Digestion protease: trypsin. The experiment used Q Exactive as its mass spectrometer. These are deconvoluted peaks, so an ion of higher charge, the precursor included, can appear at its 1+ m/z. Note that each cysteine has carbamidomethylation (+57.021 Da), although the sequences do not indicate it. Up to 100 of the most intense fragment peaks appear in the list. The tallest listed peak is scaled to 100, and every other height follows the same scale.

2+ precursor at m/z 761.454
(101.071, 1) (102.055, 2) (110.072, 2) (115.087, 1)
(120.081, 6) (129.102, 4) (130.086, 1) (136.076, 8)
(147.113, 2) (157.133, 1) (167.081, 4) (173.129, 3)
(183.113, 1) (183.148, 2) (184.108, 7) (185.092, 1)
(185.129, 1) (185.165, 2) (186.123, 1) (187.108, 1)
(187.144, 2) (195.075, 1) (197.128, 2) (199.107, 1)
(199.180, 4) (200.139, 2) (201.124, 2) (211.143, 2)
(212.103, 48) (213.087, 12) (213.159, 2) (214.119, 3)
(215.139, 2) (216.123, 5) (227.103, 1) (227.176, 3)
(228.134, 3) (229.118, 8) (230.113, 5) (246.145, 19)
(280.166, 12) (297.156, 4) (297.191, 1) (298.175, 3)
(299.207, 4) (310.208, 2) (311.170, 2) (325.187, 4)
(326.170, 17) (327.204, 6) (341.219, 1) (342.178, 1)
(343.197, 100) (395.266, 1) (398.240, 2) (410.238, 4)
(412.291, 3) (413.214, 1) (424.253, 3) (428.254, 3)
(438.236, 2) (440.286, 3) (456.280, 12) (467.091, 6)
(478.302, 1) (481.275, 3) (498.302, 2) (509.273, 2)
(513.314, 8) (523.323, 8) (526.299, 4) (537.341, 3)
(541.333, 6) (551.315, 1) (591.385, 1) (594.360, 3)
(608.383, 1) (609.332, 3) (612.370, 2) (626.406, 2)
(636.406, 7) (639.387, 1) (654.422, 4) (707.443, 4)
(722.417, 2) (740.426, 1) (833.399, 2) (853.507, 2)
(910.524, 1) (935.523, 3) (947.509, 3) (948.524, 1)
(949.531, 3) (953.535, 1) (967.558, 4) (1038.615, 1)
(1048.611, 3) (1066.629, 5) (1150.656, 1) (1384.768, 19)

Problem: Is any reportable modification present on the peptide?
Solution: No reportable modification.

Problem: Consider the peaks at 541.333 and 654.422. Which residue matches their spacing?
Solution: Observed 113.089, residue mass 113.084, matched to leucine or isoleucine (L/I).

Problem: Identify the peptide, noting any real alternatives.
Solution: LLGGVTIAQGGVLPNI (very high, 99%)

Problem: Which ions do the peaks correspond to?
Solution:
m/z 246.145: y2
m/z 343.197: y3
m/z 456.280: y4
m/z 612.370: y6
m/z 227.176: b2
m/z 341.219: b4
m/z 440.286: b5
m/z 541.333: b6
m/z 654.422: b7
m/z 853.507: b9
m/z 910.524: b10
m/z 967.558: b11
m/z 1066.629: b12
m/z 228.134: y2-H2O
m/z 229.118: y2-NH3
m/z 325.187: y3-H2O
m/z 326.170: y3-NH3
m/z 523.323: b6-H2O
m/z 636.406: b7-H2O
m/z 707.443: b8-H2O
m/z 1048.611: b12-H2O
m/z 199.180: a2
m/z 412.291: a5
m/z 157.133: IA-CO internal
m/z 173.129: VT-CO internal
m/z 183.113: VT-H2O internal
m/z 183.148: LP-CO internal
m/z 184.108: PN-CO internal
m/z 185.129: IA internal
m/z 185.165: VL-CO internal
m/z 187.144: TI-CO internal
m/z 197.128: TI-H2O internal
m/z 201.124: VT internal
m/z 211.143: LP internal
m/z 212.103: PN internal
m/z 213.159: VL internal
m/z 214.119: GGV internal
m/z 215.139: TI internal
m/z 327.204: LGGV internal
m/z 342.178: QGGV internal
m/z 424.253: VLPN internal
m/z 101.071: imm Q

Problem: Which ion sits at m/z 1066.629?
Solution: The identity of the m/z 1066.629 peak is b12: the first 12 residues (LLGGVTIAQGGV), charge 1+.